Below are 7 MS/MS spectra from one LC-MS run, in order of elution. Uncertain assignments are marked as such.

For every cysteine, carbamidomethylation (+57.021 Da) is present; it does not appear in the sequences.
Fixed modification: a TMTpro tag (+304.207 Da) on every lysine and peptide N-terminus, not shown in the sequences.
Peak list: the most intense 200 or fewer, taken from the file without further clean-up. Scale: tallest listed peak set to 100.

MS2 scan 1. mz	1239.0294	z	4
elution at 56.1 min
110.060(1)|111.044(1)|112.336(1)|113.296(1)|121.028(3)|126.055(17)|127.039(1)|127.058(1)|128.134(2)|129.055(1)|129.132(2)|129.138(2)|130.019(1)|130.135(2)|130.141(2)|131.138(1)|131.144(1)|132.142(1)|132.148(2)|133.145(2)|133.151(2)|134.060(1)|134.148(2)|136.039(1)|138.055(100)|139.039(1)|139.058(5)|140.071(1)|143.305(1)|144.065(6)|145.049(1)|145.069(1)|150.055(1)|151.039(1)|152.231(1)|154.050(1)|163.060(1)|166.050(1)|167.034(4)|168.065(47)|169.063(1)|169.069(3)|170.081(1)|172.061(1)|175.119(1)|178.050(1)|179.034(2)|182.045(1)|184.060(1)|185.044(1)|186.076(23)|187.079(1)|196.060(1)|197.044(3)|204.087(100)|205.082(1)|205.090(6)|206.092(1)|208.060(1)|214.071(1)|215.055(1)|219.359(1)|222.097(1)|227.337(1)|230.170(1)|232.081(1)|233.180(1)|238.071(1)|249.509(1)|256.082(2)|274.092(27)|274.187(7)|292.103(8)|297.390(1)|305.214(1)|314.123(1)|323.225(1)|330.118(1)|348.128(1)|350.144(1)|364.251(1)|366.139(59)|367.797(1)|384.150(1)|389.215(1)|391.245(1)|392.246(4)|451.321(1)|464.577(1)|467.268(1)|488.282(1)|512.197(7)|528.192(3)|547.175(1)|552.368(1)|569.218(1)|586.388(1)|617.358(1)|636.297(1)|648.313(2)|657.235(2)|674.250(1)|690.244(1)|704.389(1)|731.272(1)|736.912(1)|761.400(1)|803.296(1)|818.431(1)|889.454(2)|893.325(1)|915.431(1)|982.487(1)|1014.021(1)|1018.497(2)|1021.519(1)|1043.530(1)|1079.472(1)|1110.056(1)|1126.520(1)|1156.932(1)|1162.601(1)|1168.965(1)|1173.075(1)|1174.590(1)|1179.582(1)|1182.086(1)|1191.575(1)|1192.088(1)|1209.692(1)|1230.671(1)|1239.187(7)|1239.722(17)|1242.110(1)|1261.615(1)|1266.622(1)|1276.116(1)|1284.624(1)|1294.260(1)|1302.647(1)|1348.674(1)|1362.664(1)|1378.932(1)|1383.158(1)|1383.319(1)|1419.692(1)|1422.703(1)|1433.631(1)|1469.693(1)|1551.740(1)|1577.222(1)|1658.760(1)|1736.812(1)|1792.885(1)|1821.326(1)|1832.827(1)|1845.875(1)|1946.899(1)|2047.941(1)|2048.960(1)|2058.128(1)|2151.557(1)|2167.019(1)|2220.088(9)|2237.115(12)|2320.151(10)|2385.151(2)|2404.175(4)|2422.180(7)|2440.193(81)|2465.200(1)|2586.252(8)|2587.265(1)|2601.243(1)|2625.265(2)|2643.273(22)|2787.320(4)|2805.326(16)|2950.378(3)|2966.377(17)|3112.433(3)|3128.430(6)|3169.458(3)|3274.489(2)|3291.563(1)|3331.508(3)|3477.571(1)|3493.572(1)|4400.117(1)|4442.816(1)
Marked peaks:
- y1 +R, 175.119
- y2 +V, 274.187
- y3 +D, 389.215
- y5 +CV, 648.313
- y7 +QI, 889.454
- y8 +E, 1018.497
- y10 +GV, 1174.590
- y11 +S, 1261.615
- y13 +GT, 1419.692
- b1 +S, 392.246
- HexNAc fragment, 138.055
- HexNAc fragment, 144.065
- HexNAc-2H2O, 168.065
- HexNAc-H2O, 186.076
- HexNAc, 204.087
- NeuAc-H2O, 274.092
- NeuAc, 292.103
- HexHexNAc, 366.139
- HexHexNAcFuc, 512.197
- Hex2HexNAc, 528.192
- HexHexNAcNeuAc, 657.235
- Y0, 2237.115
- Y1, 2440.193
- Y1+Fuc, 2586.252
- Y2, 2643.273
- Y3, 2805.326
- whole tag, 305.214
- reporter ion, 128.134
- reporter ion, 129.132
- reporter ion, 129.138
- reporter ion, 130.135
- reporter ion, 130.141
- reporter ion, 131.138
- reporter ion, 131.144
- reporter ion, 132.142
- reporter ion, 132.148
- reporter ion, 133.145
- reporter ion, 133.151
- reporter ion, 134.148
- HexNAc fragment+i, 139.058
- HexNAc fragment+i, 145.069
- HexNAc-2H2O+i, 169.069
- HexNAc-H2O+i, 187.079
- HexNAc+i, 205.090
- HexNAc+2i, 206.092
- Y1+Fuc+i, 2587.265
Best match: SPQSN(+2715.96)GTSGVEQICVDVR
Confidence: 90%

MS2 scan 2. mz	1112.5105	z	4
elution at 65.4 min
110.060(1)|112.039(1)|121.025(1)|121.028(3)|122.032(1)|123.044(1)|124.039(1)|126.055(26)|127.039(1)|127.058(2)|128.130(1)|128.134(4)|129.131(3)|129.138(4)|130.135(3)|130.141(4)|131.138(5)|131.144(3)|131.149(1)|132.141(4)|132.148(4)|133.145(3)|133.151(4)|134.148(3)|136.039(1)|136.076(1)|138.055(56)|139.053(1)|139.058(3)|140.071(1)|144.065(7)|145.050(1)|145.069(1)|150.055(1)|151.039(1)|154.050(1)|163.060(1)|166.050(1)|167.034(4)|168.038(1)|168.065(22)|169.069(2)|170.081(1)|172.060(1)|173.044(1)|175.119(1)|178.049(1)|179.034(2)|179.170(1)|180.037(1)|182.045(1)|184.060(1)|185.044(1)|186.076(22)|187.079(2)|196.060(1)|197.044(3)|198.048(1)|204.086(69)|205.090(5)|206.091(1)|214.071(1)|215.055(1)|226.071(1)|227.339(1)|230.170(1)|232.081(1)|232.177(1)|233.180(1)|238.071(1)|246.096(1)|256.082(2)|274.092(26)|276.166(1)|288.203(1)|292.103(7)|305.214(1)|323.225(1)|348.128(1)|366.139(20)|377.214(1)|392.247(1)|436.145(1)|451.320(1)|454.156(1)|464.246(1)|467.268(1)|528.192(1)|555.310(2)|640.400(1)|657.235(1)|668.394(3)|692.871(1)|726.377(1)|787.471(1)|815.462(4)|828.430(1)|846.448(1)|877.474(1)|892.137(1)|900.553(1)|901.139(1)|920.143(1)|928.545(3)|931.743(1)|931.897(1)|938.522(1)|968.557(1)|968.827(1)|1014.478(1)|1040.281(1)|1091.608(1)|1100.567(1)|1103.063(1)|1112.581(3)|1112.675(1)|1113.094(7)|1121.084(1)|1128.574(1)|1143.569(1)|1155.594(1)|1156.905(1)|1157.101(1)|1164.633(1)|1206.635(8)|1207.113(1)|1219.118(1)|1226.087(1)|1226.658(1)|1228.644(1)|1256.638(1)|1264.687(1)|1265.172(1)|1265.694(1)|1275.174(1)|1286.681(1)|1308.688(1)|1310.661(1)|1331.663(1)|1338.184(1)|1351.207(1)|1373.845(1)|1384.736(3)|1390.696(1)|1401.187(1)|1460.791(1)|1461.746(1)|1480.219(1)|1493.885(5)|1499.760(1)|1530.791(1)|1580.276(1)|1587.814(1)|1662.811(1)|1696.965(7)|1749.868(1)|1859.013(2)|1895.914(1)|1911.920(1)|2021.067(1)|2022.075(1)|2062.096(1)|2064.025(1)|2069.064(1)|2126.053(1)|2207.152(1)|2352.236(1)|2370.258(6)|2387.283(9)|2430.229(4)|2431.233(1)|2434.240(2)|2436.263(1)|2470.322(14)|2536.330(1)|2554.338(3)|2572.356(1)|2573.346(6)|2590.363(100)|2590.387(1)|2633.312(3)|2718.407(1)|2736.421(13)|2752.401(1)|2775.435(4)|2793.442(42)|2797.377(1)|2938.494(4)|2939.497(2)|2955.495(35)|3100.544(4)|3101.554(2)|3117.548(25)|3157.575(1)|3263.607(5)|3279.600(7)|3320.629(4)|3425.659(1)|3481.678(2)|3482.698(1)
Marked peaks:
- b1 +S, 392.247
- b2 +Y, 555.310
- b3 +I, 668.394
- b4 +F, 815.462
- b5 +I, 928.545
- b6 +Y, 1091.608
- b7 +D, 1206.635
- a4, 787.471
- a5, 900.553
- HexNAc fragment, 138.055
- HexNAc fragment, 144.065
- HexNAc-2H2O, 168.065
- HexNAc-H2O, 186.076
- HexNAc, 204.086
- NeuAc-H2O, 274.092
- NeuAc, 292.103
- HexHexNAc, 366.139
- Hex2HexNAc, 528.192
- HexHexNAcNeuAc, 657.235
- Y0, 2387.283
- Y1, 2590.363
- Y1+Fuc, 2736.421
- Y2, 2793.442
- Y3, 2955.495
- Y4, 3117.548
- Y5, 3279.600
- whole tag, 305.214
- reporter ion, 128.130
- reporter ion, 128.134
- reporter ion, 129.131
- reporter ion, 129.138
- reporter ion, 130.135
- reporter ion, 130.141
- reporter ion, 131.138
- reporter ion, 131.144
- reporter ion, 131.149
- reporter ion, 132.141
- reporter ion, 132.148
- reporter ion, 133.145
- reporter ion, 133.151
- reporter ion, 134.148
- HexNAc fragment+i, 139.058
- HexNAc fragment+i, 145.069
- HexNAc-2H2O+i, 169.069
- HexNAc-H2O+i, 187.079
- HexNAc+i, 205.090
- HexNAc+2i, 206.091
Best match: SYIFIYDGNKN(+2059.73)STTR
Confidence: 90%

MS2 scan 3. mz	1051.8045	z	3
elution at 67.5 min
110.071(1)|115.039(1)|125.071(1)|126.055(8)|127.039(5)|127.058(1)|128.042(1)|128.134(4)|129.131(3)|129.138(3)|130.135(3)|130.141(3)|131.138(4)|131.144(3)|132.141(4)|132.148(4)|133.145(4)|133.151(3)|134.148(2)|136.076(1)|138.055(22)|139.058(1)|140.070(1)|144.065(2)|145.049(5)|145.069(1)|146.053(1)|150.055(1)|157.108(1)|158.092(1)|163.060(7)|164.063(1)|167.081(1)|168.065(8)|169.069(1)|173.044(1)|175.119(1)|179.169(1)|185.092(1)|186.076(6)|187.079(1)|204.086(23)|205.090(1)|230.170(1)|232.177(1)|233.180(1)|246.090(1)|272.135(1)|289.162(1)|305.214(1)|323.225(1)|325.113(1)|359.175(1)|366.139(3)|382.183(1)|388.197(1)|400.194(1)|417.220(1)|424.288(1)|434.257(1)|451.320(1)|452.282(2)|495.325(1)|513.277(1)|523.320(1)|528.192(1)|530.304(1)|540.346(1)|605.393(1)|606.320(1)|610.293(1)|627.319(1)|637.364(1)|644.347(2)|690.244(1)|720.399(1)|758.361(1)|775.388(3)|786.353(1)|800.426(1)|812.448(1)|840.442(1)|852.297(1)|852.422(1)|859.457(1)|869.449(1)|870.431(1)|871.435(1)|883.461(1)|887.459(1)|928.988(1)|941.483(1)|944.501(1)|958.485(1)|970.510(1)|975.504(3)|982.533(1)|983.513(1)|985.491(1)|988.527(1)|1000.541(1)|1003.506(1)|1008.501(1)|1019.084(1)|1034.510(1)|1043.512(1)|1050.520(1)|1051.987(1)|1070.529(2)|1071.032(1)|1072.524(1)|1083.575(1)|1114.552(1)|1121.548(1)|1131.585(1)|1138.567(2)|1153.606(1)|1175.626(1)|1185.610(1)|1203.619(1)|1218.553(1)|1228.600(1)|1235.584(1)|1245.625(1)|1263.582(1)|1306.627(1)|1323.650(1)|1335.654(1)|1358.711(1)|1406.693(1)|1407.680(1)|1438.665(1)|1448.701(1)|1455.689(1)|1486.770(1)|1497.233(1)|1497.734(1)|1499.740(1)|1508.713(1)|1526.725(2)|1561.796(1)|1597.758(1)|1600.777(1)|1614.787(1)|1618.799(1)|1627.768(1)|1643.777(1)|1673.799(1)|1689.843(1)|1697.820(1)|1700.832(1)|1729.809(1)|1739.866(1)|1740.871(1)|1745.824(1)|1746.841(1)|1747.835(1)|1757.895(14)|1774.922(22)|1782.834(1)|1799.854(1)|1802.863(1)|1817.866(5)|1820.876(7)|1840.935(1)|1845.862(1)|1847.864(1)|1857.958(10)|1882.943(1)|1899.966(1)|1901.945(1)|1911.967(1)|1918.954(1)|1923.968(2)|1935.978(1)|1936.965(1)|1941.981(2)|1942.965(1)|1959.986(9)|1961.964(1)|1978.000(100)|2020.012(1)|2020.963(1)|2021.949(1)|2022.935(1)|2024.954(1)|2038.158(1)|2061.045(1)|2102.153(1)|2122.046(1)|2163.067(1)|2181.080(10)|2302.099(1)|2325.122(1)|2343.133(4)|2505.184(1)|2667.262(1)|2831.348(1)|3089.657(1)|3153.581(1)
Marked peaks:
- y5, 644.347
- y6 +M, 775.388
- y8 +SI, 975.504
- y9 +Y, 1138.567
- b1 +F, 452.282
- b2 +A, 523.320
- y1-18, 157.108
- HexNAc fragment, 138.055
- HexNAc fragment, 144.065
- HexNAc-2H2O, 168.065
- HexNAc-H2O, 186.076
- HexNAc, 204.086
- HexHexNAc, 366.139
- Y0, 1774.922
- Y1, 1978.000
- Y2, 2181.080
- Y3, 2343.133
- Y4, 2505.184
- internal-MN, 246.090
- internal-IMN, 359.175
- whole tag, 305.214
- reporter ion, 128.134
- reporter ion, 129.131
- reporter ion, 129.138
- reporter ion, 130.135
- reporter ion, 130.141
- reporter ion, 131.138
- reporter ion, 131.144
- reporter ion, 132.141
- reporter ion, 132.148
- reporter ion, 133.145
- reporter ion, 133.151
- reporter ion, 134.148
- HexNAc fragment+i, 139.058
- HexNAc fragment+i, 145.069
- HexNAc-2H2O+i, 169.069
- HexNAc-H2O+i, 187.079
- HexNAc+i, 205.090
Best match: FAN(+1378.48)YSIMNLQNR
Confidence: 90%

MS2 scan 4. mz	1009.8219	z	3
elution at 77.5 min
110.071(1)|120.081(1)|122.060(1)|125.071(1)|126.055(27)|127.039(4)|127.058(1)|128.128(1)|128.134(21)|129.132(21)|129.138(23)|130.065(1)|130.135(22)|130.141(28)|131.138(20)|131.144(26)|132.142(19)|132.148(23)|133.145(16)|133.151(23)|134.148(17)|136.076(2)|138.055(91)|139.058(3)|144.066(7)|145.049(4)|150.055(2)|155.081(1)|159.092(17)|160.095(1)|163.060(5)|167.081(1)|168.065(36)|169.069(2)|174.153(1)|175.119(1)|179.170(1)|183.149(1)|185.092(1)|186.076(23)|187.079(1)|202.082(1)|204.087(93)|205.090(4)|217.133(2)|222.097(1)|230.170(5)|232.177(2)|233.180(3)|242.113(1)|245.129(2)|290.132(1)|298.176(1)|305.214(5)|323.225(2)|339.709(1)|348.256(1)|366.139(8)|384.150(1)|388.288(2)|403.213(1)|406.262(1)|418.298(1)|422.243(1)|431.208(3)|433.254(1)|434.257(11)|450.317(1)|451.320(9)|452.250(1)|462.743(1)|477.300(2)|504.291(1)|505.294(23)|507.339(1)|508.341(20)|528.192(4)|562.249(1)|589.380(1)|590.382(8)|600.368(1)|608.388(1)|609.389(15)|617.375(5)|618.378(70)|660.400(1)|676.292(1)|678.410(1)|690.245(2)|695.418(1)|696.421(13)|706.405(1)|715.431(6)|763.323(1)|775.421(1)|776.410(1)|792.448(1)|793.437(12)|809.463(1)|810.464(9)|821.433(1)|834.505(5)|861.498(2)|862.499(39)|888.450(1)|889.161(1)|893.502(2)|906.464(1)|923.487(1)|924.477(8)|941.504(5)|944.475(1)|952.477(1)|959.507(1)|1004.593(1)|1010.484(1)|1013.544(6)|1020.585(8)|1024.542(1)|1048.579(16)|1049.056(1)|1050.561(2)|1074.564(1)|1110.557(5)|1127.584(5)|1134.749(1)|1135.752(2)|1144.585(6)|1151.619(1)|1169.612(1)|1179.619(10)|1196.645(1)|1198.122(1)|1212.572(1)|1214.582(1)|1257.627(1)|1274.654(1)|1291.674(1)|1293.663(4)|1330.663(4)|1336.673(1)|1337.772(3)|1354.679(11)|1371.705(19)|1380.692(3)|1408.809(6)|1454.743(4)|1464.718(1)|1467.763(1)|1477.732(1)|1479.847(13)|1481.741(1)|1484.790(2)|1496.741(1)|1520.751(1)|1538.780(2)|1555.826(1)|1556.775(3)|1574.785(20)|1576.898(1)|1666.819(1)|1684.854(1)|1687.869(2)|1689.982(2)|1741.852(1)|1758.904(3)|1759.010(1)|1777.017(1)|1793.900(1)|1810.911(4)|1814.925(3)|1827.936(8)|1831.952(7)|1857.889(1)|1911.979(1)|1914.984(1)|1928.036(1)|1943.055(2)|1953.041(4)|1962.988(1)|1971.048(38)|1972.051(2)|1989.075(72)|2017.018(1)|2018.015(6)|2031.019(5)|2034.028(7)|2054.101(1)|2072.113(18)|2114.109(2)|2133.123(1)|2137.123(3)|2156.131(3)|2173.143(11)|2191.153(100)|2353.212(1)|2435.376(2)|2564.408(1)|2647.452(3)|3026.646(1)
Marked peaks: none
Best match: no reliable match

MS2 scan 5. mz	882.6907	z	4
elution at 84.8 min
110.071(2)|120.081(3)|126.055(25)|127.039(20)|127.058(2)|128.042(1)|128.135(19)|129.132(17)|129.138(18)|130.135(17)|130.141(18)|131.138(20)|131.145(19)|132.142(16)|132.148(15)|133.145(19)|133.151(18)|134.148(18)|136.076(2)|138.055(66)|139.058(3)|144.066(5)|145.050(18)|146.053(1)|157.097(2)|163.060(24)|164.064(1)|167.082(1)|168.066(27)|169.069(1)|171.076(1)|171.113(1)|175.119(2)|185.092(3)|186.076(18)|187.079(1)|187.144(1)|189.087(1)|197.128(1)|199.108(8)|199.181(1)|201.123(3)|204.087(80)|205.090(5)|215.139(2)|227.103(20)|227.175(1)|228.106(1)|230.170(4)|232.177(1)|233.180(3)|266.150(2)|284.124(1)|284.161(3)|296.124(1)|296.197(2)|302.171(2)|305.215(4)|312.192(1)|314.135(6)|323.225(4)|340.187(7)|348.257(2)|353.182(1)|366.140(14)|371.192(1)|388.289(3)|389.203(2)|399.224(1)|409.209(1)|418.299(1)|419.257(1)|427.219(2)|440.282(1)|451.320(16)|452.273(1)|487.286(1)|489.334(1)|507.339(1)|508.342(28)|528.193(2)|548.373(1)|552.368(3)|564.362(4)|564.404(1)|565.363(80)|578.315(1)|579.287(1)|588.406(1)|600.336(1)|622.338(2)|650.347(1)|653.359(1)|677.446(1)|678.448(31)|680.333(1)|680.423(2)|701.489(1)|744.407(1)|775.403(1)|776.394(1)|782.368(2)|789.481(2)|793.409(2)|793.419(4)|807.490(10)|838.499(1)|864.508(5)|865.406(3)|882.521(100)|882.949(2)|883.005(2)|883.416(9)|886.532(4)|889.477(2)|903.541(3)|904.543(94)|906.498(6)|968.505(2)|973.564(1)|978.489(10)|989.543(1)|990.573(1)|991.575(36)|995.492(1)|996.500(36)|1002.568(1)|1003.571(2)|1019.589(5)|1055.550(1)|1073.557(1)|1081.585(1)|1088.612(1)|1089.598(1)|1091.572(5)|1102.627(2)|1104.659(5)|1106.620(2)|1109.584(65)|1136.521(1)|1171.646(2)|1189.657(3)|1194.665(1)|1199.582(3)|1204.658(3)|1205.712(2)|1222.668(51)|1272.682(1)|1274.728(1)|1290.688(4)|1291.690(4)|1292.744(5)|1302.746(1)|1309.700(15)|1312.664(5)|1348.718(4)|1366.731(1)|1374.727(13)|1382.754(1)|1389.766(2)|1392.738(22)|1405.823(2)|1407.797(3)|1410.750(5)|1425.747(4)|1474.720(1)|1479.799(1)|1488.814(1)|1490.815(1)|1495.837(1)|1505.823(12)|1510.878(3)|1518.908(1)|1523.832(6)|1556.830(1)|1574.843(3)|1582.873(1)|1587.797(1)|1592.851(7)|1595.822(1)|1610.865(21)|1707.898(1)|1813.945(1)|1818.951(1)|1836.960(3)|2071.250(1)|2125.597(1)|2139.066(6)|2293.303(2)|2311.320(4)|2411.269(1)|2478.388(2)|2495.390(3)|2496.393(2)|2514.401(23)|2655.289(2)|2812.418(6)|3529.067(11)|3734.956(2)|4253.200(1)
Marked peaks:
- y1 +K, 451.320
- y2 +G, 508.342
- y3 +G, 565.363
- y4 +L, 678.448
- y5 +E, 807.490
- y6 +P, 904.543
- y7 +S, 991.575
- y8 +L, 1104.659
- y9 +T, 1205.712
- y10 +S, 1292.744
- y11 +L, 1405.823
- b4, 793.419
- b5 +L, 906.498
- b6 +L, 1019.589
- b7 +S, 1106.620
- b10 +TLS, 1407.797
- y5-18, 789.481
- y6-18, 886.532
- b5-17, 889.477
- b8-18, 1189.657
- b10-18, 1389.766
- HexNAc fragment, 138.055
- HexNAc fragment, 144.066
- HexNAc-2H2O, 168.066
- HexNAc-H2O, 186.076
- HexNAc, 204.087
- HexHexNAc, 366.140
- Hex2HexNAc, 528.193
- Y0, 2311.320
- Y1, 2514.401
- internal-SP-28, 157.097
- internal-SP-18, 167.082
- internal-ST-18, 171.076
- internal-LG, 171.113
- internal-SP, 185.092
- internal-TL-28, 187.144
- internal-ST, 189.087
- internal-TL-18, 197.128
- internal-PE-28, 199.108
- internal-LL-28, 199.181
- internal-LS, 201.123
- internal-TL, 215.139
- internal-PE, 227.103
- internal-LL, 227.175
- internal-LST-18, 284.161
- internal-SPE-18, 296.124
- internal-LST, 302.171
- internal-SPE, 314.135
- internal-PEL, 340.187
- internal-STLS, 389.203
- internal-TLSP, 399.224
- internal-LSPE, 427.219
- whole tag, 305.215
- reporter ion, 128.135
- reporter ion, 129.132
- reporter ion, 129.138
- reporter ion, 130.135
- reporter ion, 130.141
- reporter ion, 131.138
- reporter ion, 131.145
- reporter ion, 132.142
- reporter ion, 132.148
- reporter ion, 133.145
- reporter ion, 133.151
- reporter ion, 134.148
- HexNAc fragment+i, 139.058
- HexNAc-2H2O+i, 169.069
- HexNAc-H2O+i, 187.079
- HexNAc+i, 205.090
- internal-PE+i, 228.106
Best match: N(+1216.42)CTLLLSTLSPELGGK
Confidence: 90%

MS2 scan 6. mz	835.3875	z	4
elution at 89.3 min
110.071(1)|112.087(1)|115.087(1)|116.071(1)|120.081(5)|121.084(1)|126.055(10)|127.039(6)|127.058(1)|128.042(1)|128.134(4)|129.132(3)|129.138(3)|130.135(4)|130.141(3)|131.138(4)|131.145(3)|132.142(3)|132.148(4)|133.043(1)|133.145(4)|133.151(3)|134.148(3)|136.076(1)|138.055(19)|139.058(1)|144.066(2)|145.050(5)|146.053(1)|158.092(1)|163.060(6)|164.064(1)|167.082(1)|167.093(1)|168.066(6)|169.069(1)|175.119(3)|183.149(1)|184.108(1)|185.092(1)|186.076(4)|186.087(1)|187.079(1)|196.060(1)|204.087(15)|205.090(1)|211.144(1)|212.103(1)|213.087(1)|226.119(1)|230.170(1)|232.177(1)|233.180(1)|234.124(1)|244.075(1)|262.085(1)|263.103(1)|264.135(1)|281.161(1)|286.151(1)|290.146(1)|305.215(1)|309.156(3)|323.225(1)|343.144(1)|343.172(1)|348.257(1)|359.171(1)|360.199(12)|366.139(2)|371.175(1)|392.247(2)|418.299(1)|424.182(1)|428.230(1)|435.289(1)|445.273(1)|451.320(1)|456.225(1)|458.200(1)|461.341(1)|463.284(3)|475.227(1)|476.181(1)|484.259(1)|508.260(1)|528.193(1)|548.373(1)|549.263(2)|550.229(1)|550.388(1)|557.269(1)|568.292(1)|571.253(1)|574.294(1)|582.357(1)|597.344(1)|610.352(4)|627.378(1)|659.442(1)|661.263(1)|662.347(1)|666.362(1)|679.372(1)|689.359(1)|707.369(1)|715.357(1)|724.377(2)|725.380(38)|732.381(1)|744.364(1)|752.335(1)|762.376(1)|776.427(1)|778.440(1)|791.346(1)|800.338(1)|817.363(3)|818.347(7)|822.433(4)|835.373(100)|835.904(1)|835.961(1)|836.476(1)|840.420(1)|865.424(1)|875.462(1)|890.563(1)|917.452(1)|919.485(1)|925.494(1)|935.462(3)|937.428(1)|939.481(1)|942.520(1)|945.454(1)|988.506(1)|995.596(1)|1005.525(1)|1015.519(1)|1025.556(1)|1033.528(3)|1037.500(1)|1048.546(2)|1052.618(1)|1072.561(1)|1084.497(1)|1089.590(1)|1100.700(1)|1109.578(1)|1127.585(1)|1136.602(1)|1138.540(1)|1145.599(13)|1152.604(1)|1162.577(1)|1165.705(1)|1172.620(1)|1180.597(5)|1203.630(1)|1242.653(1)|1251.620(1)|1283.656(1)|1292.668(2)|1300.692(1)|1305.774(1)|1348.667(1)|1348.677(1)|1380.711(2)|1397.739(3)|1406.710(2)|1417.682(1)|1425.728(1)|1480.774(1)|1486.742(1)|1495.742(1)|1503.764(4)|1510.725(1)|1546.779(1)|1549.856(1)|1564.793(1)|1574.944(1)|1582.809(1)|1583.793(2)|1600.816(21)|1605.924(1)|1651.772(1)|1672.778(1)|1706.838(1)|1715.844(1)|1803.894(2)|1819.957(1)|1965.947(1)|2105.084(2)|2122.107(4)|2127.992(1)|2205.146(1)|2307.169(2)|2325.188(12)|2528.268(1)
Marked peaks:
- y1 +R, 175.119
- y8, 942.520
- y9 +F, 1089.590
- y12 +PPN, 1397.739
- b1 +S, 392.247
- b2 +A, 463.284
- b3 +F, 610.352
- b4 +D, 725.380
- b5 +P, 822.433
- b6 +P, 919.485
- b7 +N, 1033.528
- b8 +F, 1180.597
- y8-17, 925.494
- y11-17, 1283.656
- y12-17, 1380.711
- b4-18, 707.369
- b8-18, 1162.577
- a3, 582.357
- a8, 1152.604
- HexNAc fragment, 138.055
- HexNAc fragment, 144.066
- HexNAc-2H2O, 168.066
- HexNAc-H2O, 186.076
- HexNAc, 204.087
- HexHexNAc, 366.139
- Y0, 2122.107
- Y1, 2325.188
- internal-PI-28, 183.149
- internal-PN-28, 184.108
- internal-DP-28, 185.092
- internal-PI, 211.144
- internal-PN, 212.103
- internal-DP, 213.087
- internal-FD, 263.103
- internal-PPN, 309.156
- internal-PNF, 359.171
- internal-PIC, 371.175
- internal-DPPN, 424.182
- internal-PPNF, 456.225
- internal-PICL, 484.259
- internal-PICLL, 597.344
- internal-PPNFPI, 666.362
- Imm-R-17, 112.087
- Imm-F, 120.081
- Imm-C(cam), 133.043
- whole tag, 305.215
- reporter ion, 128.134
- reporter ion, 129.132
- reporter ion, 129.138
- reporter ion, 130.135
- reporter ion, 130.141
- reporter ion, 131.138
- reporter ion, 131.145
- reporter ion, 132.142
- reporter ion, 132.148
- reporter ion, 133.145
- reporter ion, 133.151
- reporter ion, 134.148
- Imm-F+i, 121.084
- HexNAc fragment+i, 139.058
- HexNAc-2H2O+i, 169.069
- HexNAc-H2O+i, 187.079
- HexNAc+i, 205.090
Best match: SAFDPPNFPICLLGN(+1216.42)R
Confidence: 90%

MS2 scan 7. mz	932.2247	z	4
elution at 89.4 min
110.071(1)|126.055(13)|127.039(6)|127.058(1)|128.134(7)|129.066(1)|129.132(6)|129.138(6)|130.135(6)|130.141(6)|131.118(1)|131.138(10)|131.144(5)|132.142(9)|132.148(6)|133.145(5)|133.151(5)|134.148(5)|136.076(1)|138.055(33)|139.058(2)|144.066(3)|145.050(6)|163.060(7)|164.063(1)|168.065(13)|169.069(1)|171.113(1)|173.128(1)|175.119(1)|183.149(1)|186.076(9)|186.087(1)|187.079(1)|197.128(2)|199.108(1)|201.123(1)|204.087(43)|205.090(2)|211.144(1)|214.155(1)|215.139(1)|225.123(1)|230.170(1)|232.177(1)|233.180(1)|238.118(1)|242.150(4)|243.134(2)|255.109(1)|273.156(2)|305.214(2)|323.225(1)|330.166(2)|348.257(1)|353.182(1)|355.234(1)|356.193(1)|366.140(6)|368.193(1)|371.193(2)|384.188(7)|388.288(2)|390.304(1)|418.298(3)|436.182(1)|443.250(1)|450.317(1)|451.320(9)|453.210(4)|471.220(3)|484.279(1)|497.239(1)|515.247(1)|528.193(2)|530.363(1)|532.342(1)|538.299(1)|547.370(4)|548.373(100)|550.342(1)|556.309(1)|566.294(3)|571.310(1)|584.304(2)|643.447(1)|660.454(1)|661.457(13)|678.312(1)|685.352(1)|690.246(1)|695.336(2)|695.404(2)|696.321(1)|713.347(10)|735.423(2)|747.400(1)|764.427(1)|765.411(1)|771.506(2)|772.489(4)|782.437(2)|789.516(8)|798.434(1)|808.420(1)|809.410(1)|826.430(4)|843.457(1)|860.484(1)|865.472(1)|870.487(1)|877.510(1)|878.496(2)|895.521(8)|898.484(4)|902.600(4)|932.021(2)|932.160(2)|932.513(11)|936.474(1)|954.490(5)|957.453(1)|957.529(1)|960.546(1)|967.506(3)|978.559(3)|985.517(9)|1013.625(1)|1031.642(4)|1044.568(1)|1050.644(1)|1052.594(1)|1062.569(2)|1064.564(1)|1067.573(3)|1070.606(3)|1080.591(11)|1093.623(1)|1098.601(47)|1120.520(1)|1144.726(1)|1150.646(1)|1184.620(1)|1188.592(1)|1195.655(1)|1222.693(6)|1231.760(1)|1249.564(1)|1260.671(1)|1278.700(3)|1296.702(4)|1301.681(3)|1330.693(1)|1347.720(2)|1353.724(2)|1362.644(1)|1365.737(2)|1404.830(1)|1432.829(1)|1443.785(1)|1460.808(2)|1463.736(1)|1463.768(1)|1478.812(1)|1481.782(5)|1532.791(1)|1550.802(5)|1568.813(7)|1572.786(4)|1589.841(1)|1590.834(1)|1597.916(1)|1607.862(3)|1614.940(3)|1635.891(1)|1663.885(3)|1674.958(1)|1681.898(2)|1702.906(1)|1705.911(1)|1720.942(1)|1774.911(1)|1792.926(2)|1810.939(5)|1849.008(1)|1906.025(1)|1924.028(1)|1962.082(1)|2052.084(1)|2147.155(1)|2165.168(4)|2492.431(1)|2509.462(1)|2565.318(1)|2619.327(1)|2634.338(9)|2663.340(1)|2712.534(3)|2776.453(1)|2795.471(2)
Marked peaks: none
Best match: no reliable match

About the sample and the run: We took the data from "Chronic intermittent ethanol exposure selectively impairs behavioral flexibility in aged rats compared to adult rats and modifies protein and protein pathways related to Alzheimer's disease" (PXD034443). The sample under study is from Rattus norvegicus. The digesting enzyme was trypsin. MS/MS acquired on Q Exactive HF.